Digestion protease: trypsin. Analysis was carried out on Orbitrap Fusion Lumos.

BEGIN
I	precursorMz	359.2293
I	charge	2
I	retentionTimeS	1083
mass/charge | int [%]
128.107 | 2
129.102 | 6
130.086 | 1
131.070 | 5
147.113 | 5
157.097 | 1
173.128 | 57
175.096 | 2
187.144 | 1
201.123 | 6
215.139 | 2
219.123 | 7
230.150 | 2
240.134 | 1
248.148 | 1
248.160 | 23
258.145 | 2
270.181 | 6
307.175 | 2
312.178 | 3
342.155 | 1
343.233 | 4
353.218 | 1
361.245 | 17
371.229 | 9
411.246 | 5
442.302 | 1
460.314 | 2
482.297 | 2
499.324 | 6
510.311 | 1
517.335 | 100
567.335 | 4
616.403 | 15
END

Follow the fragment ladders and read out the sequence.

In neutral form, the 2+ precursor at m/z 359.2293 has a mass of 716.444 Da.

From the C-terminus, the y series, with water plus one proton (19.018) as its origin:
y1 147.113: +128.095 = K
y2 248.160: +101.047 = T
y3 361.245: +113.085 = L/I
y4 460.314: +99.069 = V
y5 517.335: +57.021 = G
y6 616.403: +99.068 = V
Between the last y ion and the whole peptide (MH+): 101.05 = T

Reading the b ions from the N-terminus, with a proton (1.007) as the start:
b2 201.123: +200.116 = a gap that may be L/I + S, or T + V (this step gives no order)
b3 258.145: +57.022 = G

The matched peptide is TVGVLTK, calculated mass 716.443 Da. Telling L from I takes more than these masses.

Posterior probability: 99%
Ion assignments: 129.102 (y1-H2O), 130.086 (y1-NH3), 147.113 (y1), 157.097 (int VG), 173.128 (a2), 187.144 (int LT-CO), 201.123 (b2), 215.139 (int LT), 230.150 (a3), 240.134 (b3-H2O), 248.160 (y2), 258.145 (b3), 270.181 (int GVL), 343.233 (y3-H2O), 361.245 (y3), 371.229 (int GVLT), 442.302 (y4-H2O), 460.314 (y4), 499.324 (y5-H2O), 517.335 (y5), 616.403 (y6)